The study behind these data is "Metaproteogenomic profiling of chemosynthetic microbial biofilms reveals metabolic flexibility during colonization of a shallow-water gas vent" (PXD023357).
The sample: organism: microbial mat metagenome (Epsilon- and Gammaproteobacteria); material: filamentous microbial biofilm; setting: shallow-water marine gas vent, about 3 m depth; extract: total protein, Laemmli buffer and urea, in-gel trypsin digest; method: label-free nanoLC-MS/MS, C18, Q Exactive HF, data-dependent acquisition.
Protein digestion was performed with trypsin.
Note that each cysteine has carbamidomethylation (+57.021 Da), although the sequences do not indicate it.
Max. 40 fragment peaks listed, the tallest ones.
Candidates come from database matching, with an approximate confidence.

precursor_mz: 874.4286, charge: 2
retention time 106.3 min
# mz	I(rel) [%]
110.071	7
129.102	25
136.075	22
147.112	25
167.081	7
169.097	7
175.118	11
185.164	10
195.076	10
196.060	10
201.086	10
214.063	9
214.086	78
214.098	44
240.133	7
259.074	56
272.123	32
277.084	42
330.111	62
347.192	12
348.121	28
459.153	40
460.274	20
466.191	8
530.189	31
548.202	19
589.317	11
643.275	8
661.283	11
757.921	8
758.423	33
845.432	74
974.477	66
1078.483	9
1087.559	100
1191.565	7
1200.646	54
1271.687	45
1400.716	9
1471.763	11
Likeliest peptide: EM[Oxidation]AEAIIEGQAELAEK [firm, 99%]
Molecular formula: C73H122N18O29S
Monoisotopic mass: 1746.8346 Da
Precursor error: +4.6 ppm
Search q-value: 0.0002
Neutral mass: 1746.843 Da
Order taken from the database: E1-M2, G9-A11, A14-E15
Peak assignments: y1 at 147.112, y3 at 347.192, y4 at 460.274, y5 at 589.317, y8 at 845.432, y9 at 974.477, y10 at 1087.559, y11 at 1200.646, y12 at 1271.687, y13 at 1400.716, y14 at 1471.763, b2 at 277.084, b3 at 348.121, b5 at 548.202, b6 at 661.283, y1-H2O at 129.102, b2-H2O at 259.074, b3-H2O at 330.111, b4-H2O at 459.153, b5-H2O at 530.189, b6-H2O at 643.275, int(AE) at 201.086, int(AEA) at 272.123